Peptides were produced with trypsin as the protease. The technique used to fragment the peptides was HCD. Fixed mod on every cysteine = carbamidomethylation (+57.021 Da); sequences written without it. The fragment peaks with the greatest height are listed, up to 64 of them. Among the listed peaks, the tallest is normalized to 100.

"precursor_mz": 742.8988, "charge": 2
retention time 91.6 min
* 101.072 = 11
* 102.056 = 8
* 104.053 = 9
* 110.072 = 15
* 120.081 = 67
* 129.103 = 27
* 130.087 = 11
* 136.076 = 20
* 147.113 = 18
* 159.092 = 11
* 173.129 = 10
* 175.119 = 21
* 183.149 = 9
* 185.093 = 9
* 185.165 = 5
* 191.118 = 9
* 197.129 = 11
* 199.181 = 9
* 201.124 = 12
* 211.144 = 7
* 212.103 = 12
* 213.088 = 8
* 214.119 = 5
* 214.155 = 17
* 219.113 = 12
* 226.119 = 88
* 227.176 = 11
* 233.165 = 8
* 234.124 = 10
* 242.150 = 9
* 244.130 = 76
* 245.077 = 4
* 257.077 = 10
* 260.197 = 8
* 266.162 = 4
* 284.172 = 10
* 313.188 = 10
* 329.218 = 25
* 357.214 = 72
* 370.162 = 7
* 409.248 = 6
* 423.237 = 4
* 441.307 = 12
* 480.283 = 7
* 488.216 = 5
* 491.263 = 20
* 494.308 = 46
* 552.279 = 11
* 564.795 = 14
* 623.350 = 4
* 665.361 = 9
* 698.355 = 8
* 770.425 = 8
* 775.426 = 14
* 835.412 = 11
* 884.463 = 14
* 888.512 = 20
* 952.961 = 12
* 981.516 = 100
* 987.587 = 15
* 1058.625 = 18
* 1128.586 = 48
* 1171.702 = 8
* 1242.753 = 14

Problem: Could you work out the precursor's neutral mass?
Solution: Evaluating 2 × (m/z − 1.00728) gives 1483.783 Da.

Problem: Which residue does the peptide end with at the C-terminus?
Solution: Lysine, i.e. K.

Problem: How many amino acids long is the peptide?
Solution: The peptide has 12 residues.

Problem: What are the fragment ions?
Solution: 102.056 [immonium E], 110.072 [immonium H], 120.081 [immonium F], 129.103 [y(1)-H2O], 130.087 [y(1)-NH3], 147.113 [y(1)], 183.149 [int PL-CO], 199.181 [int LI-CO], 211.144 [int PL], 212.103 [int PN], 226.119 [b(2)-H2O], 227.176 [int LI], 244.130 [b(2)], 266.162 [y(2)-H2O], 284.172 [y(2)], 329.218 [a(3)], 357.214 [b(3)], 488.216 [int PNFE], 491.263 [y(8)^2], 494.308 [y(4)], 564.795 [y(9)^2], 623.350 [y(5)], 698.355 [b(6)-NH3], 770.425 [y(6)], 884.463 [y(7)], 981.516 [y(8)], 1128.586 [y(9)]

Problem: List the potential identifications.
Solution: (carb)-SLIFPNFEPLHK, 0.99

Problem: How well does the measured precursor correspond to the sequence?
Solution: The theoretical value, m/z 742.8985, yields a relative error of +0.5 ppm.

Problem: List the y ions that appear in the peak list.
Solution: y1, y2, y4, y5, y6, y7, y8 and y9.